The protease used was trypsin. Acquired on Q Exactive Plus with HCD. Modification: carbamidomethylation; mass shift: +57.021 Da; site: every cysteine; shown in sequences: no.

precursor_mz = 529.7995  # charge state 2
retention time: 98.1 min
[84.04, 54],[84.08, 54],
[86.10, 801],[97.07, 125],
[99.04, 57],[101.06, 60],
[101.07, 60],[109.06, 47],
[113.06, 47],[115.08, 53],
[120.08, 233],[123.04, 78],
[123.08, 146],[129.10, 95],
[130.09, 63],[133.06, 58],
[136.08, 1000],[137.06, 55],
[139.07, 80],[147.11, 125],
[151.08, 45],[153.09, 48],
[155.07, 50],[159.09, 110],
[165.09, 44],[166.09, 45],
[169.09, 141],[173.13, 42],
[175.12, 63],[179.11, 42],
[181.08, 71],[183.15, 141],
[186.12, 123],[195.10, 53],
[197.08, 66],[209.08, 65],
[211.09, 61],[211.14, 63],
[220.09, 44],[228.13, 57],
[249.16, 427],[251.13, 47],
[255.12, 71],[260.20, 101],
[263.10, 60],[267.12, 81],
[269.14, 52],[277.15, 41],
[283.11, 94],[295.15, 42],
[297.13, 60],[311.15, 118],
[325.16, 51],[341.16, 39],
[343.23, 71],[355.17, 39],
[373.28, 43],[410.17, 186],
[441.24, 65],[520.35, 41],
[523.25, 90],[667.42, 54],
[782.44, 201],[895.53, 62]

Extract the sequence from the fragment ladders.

Taking the precursor at m/z 529.7995 with its charge of 2+, we get a neutral mass of 1057.584 Da.

The y ladder begins at 19.018 (water plus a proton) and is read from the C-terminus:
y1 147.11: +128.09 = K
y2 260.20: +113.09 = L/I
y3 373.28: +113.08 = L/I
y4 520.35: +147.07 = F
y5 667.42: +147.07 = F
y6 782.44: +115.02 = D
y7 895.53: +113.09 = L/I
Whole peptide (MH+) minus the last y ion: 163.06 = Y

For the matched peptide, YLDFFIIK, the calculated mass is 1057.585 Da. The masses do not tell L from I, so that choice is not read from the ladders.

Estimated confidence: very strong, 99%
Interpreted peaks: 84.08 = imm(K-17) | 86.10 = imm(L/I) | 120.08 = imm(F) | 129.10 = y1-18 | 130.09 = y1-17 | 136.08 = imm(Y) | 147.11 = y1 | 249.16 = a2 | 260.20 = y2 | 263.10 = internal-DF | 277.15 = b2 | 373.28 = y3 | 410.17 = internal-DFF | 520.35 = y4 | 523.25 = internal-LDFF | 667.42 = y5 | 782.44 = y6 | 895.53 = y7